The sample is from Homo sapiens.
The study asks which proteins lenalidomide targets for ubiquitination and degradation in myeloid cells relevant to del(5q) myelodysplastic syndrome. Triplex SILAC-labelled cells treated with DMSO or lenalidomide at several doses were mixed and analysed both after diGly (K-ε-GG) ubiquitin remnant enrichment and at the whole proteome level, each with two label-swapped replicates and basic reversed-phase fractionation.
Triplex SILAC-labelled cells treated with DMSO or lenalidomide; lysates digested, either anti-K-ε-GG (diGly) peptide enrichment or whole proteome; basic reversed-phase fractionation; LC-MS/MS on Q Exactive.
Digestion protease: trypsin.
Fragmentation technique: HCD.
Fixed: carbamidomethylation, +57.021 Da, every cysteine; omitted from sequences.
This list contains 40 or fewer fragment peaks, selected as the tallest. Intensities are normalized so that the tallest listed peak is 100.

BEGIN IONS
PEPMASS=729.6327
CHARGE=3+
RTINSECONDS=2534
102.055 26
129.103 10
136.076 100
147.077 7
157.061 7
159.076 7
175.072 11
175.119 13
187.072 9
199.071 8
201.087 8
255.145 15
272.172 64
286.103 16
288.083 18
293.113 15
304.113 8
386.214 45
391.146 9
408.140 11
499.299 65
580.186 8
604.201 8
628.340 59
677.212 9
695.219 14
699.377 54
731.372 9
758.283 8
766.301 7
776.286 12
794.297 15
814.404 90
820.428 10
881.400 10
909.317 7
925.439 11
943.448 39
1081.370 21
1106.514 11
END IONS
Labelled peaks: 175.119 (y1+ +R); 272.172 (y2+ +P); 386.214 (y3+ +N); 499.299 (y4+ +L); 628.340 (y5+ +E); 699.377 (y6+ +A); 814.404 (y7+ +D); 943.448 (y8+ +E); 1106.514 (y9+ +Y); 175.072 (b2+ +SS); 304.113 (b3+ +E); 391.146 (b4+ +S); 794.297 (b8+); 909.317 (b9+ +D); 1081.370 (b11+ +GD); 255.145 (y2-NH3+); 925.439 (y8-H2O+); 157.061 (b2-H2O+); 286.103 (b3-H2O+); 677.212 (b7-H2O+); 776.286 (b8-H2O+); 147.077 (a2+); 766.301 (a8+); 159.076 (internal-DA-CO); 187.072 (internal-DA); 201.087 (internal-AE); 288.083 (internal-DGD); 293.113 (internal-YE); 408.140 (internal-DYE); 102.055 (immonium E); 136.076 (immonium Y)
Matches: {"SSESSCGVDGDYEDAELNPR": "99%"}
PTMs: only the fixed ones | Formula: C86H131N25O40S | Monoisotopic mass: 2185.8706 Da | Intensity explained: 90% | Protein: Breakpoint cluster region protein (BCR, P11274) | Position in protein: 235-254 | Protein's organism: Homo sapiens | Neutral mass: 2185.876 Da | Residues the ladder does not order: S5-V8, G10-D11